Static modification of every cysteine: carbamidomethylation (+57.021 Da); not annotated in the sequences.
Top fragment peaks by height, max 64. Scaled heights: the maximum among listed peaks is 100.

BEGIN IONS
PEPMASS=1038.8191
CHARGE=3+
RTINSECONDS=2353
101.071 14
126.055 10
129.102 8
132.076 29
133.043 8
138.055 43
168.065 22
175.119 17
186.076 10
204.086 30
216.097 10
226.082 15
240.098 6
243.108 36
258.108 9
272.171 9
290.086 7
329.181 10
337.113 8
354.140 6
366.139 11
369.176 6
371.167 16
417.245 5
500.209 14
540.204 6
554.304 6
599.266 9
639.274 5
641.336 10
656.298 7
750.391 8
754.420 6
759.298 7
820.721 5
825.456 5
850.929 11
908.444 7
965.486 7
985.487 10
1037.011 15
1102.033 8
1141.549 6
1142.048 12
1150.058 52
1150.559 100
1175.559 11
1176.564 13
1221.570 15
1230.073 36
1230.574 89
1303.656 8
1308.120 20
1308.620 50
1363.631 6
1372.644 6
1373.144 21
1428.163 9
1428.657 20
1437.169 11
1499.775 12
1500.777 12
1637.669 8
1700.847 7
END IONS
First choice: NQQEGVCPEGSIDNSPVKW[Trp->Kynurenin]CALSHLER [fairly high, 90%]
Modified residues: oxidation to kynurenine on W19; Formula: C129H204N40O46S2; Error: +1.9 ppm; Bonds covered: 18 of 26; Species: Mus musculus; Observed mass: 3113.435 Da; Order not fixed by the main ion series: N1-Q2, G5-V6, P8-E9, G10-I12, N14-S15, P16-V17, L25-E26
Fragment matches: 101.071 -> imm. Q; 133.043 -> imm. C(cam); 175.119 -> y1; 226.082 -> b2-17; 243.108 -> b2; 354.140 -> b3-17; 371.167 -> b3; 417.245 -> y3; 500.209 -> b4; 540.204 -> b5-17; 554.304 -> y4; 599.266 -> internal PEGSID; 639.274 -> b6-17; 641.336 -> y5; 656.298 -> b6; 750.391 -> y12^2; 754.420 -> y6; 825.456 -> y7; 850.929 -> y14^2; 908.444 -> y15^2; 985.487 -> y8; 1037.011 -> y18^2; 1141.549 -> y20-17^2; 1142.048 -> y20-17^2 13C; 1150.058 -> y20^2; 1150.559 -> y20^2 13C; 1175.559 -> y9; 1176.564 -> y9 13C; 1221.570 -> y21-17^2; 1230.073 -> y21^2; 1230.574 -> y21^2 13C; 1303.656 -> y10; 1308.120 -> y23^2; 1308.620 -> y23^2 13C; 1363.631 -> y24-18^2; 1372.644 -> y24^2; 1428.163 -> y25-17^2; 1428.657 -> y25-17^2 13C; 1499.775 -> y12; 1500.777 -> y12 13C; 1700.847 -> y14

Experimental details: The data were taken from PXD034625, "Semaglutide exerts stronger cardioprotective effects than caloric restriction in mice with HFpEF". The analysed material came from Mus musculus. Conditions of this sample: material: blood plasma. Protease used: trypsin. How were the ions fragmented? By HCD.